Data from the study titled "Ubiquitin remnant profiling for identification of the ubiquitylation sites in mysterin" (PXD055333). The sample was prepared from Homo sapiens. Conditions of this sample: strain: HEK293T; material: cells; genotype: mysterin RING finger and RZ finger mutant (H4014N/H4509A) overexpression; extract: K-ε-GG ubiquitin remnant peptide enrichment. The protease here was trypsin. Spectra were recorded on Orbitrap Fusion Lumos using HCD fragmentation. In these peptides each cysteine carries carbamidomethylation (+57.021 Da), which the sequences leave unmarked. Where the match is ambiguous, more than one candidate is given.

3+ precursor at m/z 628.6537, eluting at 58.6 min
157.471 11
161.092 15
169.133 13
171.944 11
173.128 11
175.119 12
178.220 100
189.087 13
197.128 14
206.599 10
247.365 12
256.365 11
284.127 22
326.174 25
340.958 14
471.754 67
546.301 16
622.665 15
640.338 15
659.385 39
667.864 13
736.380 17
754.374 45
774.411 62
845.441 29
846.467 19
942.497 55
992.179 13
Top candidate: TSPVEGLSGNPADLEK[GG]R [90%]
Modifications: a diglycine remnant of ubiquitin on K16
Elemental formula: C78H130N24O30
Intensity explained: 48%
From protein: Plasma membrane calcium-transporting ATPase 4 (ATP2B4, P23634)
Residues: 60-76
Taxon: Homo sapiens
Precursor neutral mass: 1882.939 Da
Stretches of unproven order: T1-S2, P3-N10, E15-K16
Fragment annotation:
161.092: a2
169.133: PV-28 internal
175.119: y1
189.087: b2
197.128: PV internal
471.754: y7^2
546.301: y3
659.385: y4
774.411: y5
845.441: y6
942.497: y7